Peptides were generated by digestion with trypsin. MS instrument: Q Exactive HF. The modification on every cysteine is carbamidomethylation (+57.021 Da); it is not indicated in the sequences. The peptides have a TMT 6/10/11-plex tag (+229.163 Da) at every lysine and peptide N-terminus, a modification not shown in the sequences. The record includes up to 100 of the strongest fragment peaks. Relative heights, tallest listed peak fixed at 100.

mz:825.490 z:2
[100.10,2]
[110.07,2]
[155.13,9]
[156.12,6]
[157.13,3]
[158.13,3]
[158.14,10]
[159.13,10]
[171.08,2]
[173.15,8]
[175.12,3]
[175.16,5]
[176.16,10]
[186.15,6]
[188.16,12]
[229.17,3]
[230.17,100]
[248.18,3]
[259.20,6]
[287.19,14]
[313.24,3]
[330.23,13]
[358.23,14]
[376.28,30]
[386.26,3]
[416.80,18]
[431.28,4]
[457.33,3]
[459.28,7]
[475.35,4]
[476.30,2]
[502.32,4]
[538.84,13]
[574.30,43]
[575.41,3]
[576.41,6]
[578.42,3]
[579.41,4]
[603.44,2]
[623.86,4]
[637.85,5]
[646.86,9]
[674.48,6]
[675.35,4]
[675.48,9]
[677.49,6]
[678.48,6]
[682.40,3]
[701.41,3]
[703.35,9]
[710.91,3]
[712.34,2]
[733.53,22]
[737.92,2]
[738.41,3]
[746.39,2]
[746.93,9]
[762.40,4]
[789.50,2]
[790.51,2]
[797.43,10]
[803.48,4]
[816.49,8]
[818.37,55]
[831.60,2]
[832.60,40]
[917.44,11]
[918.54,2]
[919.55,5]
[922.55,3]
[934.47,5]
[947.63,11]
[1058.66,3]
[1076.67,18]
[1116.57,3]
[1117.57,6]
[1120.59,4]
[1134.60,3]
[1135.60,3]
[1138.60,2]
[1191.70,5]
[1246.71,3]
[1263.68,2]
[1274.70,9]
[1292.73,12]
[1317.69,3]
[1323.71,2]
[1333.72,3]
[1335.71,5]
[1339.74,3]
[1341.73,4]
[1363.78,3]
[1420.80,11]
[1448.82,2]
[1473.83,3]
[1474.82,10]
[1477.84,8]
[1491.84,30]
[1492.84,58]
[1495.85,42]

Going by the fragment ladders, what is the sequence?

Taking the precursor at m/z 825.490 with its charge of 2+, we get a neutral mass of 1648.965 Da.

Reading the y ions from the C-terminus, with water plus a proton (19.018) as the start:
y1 376.28: +357.26 = K(+229.16)
y2 733.53: +357.25 = K(+229.16)
y3 832.60: +99.07 = V
y4 947.63: +115.03 = D
y5 1076.67: +129.04 = E
y6 1191.70: +115.03 = D
y8 1363.78: +172.08 = a gap that may be A + T (this step gives no order)
From the end of the y ladder to the whole peptide (MH+): 286.19 = G with the terminal +229.16

b ions, from the N-terminus, starting at a proton (1.007):
b1 287.19: +286.18 = G with the terminal +229.16
b2 358.23: +71.04 = A
b3 459.28: +101.05 = T
b4 574.30: +115.02 = D
b5 703.35: +129.05 = E
b6 818.37: +115.02 = D
b7 917.44: +99.07 = V
b8 1274.70: +357.26 = K(+229.16)
Difference between MH+ less water and the last b ion: 357.26 = K(+229.16)

Spectrum assigned to GATDEDVKK (calc. 1648.960 Da).

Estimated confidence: confident, 99%
Peak identities: 230.17 is cleaved tag | 259.20 is a1 | 287.19 is b1 | 330.23 is a2 | 358.23 is b2 | 376.28 is y1 | 431.28 is a3 | 459.28 is b3 | 538.84 is y5++ | 574.30 is b4 | 637.85 is b8++ | 675.35 is a5 | 682.40 is y8++ | 701.41 is int(EDVK) | 703.35 is b5 | 733.53 is y2 | 816.49 is precursor-H2O++ | 818.37 is b6 | 832.60 is y3 | 917.44 is b7 | 947.63 is y4 | 1058.66 is y5-H2O | 1076.67 is y5 | 1191.70 is y6 | 1246.71 is a8 | 1274.70 is b8 | 1363.78 is y8